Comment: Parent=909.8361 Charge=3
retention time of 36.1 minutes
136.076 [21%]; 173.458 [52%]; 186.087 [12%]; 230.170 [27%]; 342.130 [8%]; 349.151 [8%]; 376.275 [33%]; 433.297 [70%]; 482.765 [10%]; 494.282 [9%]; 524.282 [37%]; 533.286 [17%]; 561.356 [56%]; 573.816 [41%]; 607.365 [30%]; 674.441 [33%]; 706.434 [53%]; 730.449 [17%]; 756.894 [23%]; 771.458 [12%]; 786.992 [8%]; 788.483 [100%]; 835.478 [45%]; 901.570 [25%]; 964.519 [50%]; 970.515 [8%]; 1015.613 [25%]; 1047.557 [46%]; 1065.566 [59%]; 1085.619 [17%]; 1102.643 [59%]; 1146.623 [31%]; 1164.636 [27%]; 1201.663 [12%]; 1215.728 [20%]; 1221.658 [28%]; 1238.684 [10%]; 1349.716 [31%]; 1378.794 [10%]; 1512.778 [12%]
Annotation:
- 376.28: y1
- 433.30: y2
- 561.36: y3
- 674.44: y4
- 788.48: y5
- 901.57: y6
- 1015.61: y7
- 1102.64: y8
- 1215.73: y9
- 1378.79: y10
- 494.28: b2
- 607.37: b3
- 706.43: b4
- 835.48: b5
- 964.52: b6
- 1065.57: b7
- 1164.64: b8
- 1221.66: b9
- 1349.72: b10
- 1512.78: b11
- 771.46: y5-NH3
- 1085.62: y8-NH3
- 1047.56: b7-H2O
- 1146.62: b8-H2O
- 186.09: internal-GQ
- 349.15: internal-GQY
- 136.08: Imm-Y
- 230.17: tag ion
Peptide candidates: {"(+229.16)-TYIVEETVGQYLSNINLQGK(+229.16)": "firm"}
Modifications: a TMT 6/10/11-plex tag on the N-terminus and a TMT 6/10/11-plex tag on K20; Molecular formula: C117[13C]8H201N27[15N]2O38; Calculated monoisotopic mass: 2726.4896 Da; Precursor error: -1.2 ppm; Matched intensity: 80%; Backbone bonds with an ion: 18 of 19; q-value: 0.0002; Source protein: Protein odr-4 homolog (ODR4, Q5SWX8); Residues: 4-23; Organism: Homo sapiens; Precursor neutral mass: 2726.486 Da

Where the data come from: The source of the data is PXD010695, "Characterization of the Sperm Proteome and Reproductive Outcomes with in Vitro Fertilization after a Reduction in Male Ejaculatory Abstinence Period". Species sampled: Homo sapiens. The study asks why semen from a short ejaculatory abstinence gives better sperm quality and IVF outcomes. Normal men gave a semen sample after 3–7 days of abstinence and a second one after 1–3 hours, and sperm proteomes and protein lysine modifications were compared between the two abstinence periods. Conditions of this sample: material: sperm from semen; clinical group: normal. Protein digestion was performed with trypsin. Acquisition: HCD on Orbitrap Fusion.